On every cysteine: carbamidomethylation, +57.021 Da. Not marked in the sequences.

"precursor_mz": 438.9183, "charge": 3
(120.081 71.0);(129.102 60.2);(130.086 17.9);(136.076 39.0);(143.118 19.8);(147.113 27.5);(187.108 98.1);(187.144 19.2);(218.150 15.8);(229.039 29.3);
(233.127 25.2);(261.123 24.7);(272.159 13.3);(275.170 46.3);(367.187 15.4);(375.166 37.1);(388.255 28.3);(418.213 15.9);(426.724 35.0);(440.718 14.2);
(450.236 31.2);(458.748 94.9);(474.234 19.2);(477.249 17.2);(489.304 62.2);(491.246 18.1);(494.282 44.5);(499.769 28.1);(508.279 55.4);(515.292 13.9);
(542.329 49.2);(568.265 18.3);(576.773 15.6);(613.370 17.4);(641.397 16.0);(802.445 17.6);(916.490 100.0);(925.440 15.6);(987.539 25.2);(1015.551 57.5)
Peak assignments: 187.108 = y2 +AP, 129.102 = b2 2+ +KK, 542.329 = b5 +GLD, 802.445 = b7 +PY, 916.490 = b8 +N, 458.748 = b8 2+, 1015.551 = b9 +V, 508.279 = b9 2+, 450.236 = b8-NH3 2+, 499.769 = b9-NH3 2+, 233.127 = internal PY-CO, 261.123 = internal PY, 375.166 = internal PYN, 474.234 = internal PYNV, 136.076 = immonium Y
Call: KKGLDPYNVLAP
Posterior probability: 99%
Modified residues: none
Formula: C61H99N15O17
Monoisotopic mass: 1313.7343 Da
Intensity explained: 54%
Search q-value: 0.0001
Protein: Cytochrome c oxidase subunit 5B, mitochondrial (COX5B, P10606)
Location: 56-67
Observed mass: 1313.733 Da

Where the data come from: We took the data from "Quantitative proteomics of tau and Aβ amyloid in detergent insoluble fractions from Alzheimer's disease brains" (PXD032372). Species sampled: Homo sapiens. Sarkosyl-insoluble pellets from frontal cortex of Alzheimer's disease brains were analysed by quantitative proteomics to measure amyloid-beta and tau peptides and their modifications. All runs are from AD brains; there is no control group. Recorded for this sample: material: frontal cortex; clinical group: Alzheimer's disease. The enzyme used for digestion was Lys-N. Fragmentation: HCD; instrument: Orbitrap Eclipse.